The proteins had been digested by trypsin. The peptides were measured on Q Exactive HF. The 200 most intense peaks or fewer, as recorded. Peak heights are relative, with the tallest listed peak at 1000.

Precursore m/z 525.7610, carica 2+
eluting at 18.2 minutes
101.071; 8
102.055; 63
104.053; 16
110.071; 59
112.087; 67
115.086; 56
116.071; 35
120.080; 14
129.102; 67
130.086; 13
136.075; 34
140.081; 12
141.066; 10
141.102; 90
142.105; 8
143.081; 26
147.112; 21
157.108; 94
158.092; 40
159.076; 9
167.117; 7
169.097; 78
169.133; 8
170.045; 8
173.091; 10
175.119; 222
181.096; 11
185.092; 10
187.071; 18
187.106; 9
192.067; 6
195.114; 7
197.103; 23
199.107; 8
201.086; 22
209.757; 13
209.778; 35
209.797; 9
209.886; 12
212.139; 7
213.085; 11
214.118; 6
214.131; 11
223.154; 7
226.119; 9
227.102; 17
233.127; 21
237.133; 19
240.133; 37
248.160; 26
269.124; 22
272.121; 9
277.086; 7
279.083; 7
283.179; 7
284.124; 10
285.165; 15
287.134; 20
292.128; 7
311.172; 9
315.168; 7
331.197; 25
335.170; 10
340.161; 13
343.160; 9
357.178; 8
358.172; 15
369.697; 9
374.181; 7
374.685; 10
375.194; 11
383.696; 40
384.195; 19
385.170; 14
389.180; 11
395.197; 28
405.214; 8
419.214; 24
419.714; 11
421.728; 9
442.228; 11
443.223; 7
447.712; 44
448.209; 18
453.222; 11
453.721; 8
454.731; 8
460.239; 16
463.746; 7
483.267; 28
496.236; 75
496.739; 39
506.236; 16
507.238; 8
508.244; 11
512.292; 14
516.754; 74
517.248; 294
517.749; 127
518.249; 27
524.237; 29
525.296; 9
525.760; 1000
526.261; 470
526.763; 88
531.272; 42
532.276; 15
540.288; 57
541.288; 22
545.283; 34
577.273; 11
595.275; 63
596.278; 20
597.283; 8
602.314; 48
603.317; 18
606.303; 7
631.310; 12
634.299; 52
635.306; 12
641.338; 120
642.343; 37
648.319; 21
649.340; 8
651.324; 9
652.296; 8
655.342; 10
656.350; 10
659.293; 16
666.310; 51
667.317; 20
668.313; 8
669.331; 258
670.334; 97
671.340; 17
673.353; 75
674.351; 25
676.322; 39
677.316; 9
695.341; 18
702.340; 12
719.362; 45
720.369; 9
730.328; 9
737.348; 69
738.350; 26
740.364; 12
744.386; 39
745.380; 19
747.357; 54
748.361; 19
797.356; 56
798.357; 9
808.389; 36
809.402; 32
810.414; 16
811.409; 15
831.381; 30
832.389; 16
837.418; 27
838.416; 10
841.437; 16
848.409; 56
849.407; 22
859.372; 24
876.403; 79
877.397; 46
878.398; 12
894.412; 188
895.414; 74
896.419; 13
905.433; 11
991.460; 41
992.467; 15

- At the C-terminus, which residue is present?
  Arginine (R).

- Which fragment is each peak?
  * 175.119 = y1
* 375.194 = y3
* 506.236 = y4
* 577.273 = y5
* 634.299 = y6
* 797.356 = y7
* 894.412 = y8
* 447.712 = y8^2
* 545.283 = b5
* 676.322 = b6
* 747.357 = b7
* 374.181 = b7^2
* 876.403 = b8
* 157.108 = y1-18
* 158.092 = y1-17
* 287.134 = y2-17
* 358.172 = y3-17
* 237.133 = b2-17
* 659.293 = b6-17
* 730.328 = b7-17
* 859.372 = b8-17
* 719.362 = a7
* 848.409 = a8
* 516.754 = p-18^2
* 517.248 = p-17^2
* 525.760 = p^2
* 292.128 = int YGA
* 389.180 = int PYGA
* 102.055 = immonium E
* 104.053 = immonium M
* 112.087 = immonium R-17
* 136.075 = immonium Y
* 507.238 = y4 iso1
* 517.749 = p-17^2 iso1
* 518.249 = p-17^2 iso2
* 526.261 = p^2 iso1
* 526.763 = p^2 iso2
* 635.306 = y6 iso1
* 720.369 = a7 iso1
* 748.361 = b7 iso1
* 798.357 = y7 iso1
* 849.407 = a8 iso1
* 895.414 = y8 iso1
* 896.419 = y8 iso2

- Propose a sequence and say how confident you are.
  #1 RPYGAMAER [99%]
Likely also present: GRAPTGEPAAAAEM[Oxidation]TK, 3+, precursor 525.26. Ions: y1 147.112, b2 214.131, y2 248.160, b3 285.165, y3 395.197, b5 483.267, y4 524.237, b6 540.288, y5 595.275, y6 666.310, b7 669.331, y7 737.348, y8 808.389, b9 837.418, y9 905.433